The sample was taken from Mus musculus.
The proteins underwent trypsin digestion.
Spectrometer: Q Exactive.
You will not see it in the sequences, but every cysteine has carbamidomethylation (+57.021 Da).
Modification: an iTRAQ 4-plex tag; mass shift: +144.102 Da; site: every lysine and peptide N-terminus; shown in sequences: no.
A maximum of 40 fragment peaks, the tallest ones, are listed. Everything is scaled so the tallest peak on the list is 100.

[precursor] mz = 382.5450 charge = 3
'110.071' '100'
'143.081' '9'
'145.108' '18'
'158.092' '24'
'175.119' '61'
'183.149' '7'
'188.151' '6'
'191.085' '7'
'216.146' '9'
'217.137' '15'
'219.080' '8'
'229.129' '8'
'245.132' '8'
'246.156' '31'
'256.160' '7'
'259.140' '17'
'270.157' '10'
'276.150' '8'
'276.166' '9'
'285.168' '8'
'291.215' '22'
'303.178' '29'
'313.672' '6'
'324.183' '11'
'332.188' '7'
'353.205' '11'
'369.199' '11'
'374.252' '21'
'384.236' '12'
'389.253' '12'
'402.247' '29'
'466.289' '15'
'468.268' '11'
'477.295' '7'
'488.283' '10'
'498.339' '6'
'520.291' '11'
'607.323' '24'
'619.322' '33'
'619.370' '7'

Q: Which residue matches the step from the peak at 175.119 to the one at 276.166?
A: Here the gap is 101.047, a match for threonine (T) with its residue mass of 101.048.

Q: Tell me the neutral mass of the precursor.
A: Taking the proton mass 1.00728 off the m/z and then multiplying by 3 gives 1144.613 Da.

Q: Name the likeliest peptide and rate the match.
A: ASVHSMITR
Posterior probability: 99%

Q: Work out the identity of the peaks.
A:
imm. H	110.071
intact tag	145.108
y1-NH3	158.092
y1	175.119
a1	188.151
int. SM-CO	191.085
b1	216.146
int. MI-CO	217.137
int. SM	219.080
int. MI	245.132
y2-NH3	259.140
b4²⁺	270.157
y2	276.166
b2-H2O	285.168
b2	303.178
b5²⁺	313.672
a3	374.252
b3-H2O	384.236
y3	389.253
b3	402.247
y4	520.291
y5	607.323

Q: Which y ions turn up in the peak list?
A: y1, y2, y3, y4 and y5.

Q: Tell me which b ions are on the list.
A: b1, b2, b3, b4 and b5.

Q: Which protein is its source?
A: Protein-tyrosine sulfotransferase 2 (Tpst2, O88856), residues 186 to 194.